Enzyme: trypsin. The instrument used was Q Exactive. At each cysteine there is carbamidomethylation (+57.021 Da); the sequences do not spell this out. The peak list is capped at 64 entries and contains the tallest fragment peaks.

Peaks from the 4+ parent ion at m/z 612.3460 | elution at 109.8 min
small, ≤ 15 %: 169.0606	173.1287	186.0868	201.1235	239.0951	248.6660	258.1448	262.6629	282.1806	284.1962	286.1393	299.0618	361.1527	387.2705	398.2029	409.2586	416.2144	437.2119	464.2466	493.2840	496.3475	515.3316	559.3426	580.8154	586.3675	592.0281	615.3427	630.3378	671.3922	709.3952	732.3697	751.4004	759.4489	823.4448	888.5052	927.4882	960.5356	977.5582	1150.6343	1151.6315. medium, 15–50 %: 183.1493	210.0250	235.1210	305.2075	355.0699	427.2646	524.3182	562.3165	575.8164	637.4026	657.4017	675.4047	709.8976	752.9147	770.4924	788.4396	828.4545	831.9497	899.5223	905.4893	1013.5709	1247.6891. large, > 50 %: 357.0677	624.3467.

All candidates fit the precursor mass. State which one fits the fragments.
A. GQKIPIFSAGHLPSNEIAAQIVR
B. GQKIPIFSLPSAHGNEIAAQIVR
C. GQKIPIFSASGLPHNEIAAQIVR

Option C. Matched ions (b and y): 16 for A, 15 for B and 21 for C.

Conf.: almost certain, 99%
Identified fragments:
mz,ion
169.0606,b2-NH3
186.0868,b2
235.1210,PH internal
258.1448,SGL internal
262.6629,b5^2
387.2705,y3
409.2586,b4-H2O
427.2646,b4
515.3316,y4
524.3182,b5
575.8164,y10^2
586.3675,y5
615.3427,y11-H2O^2
624.3467,y11^2
637.4026,b6
657.4017,y6
709.3952,y13^2
709.8976,y13^2 13C
752.9147,y14^2
770.4924,y7
788.4396,y15^2
823.4448,y16-NH3^2
831.9497,y16^2
899.5223,y8
905.4893,y17^2
1013.5709,y9
1150.6343,y10
1247.6891,y11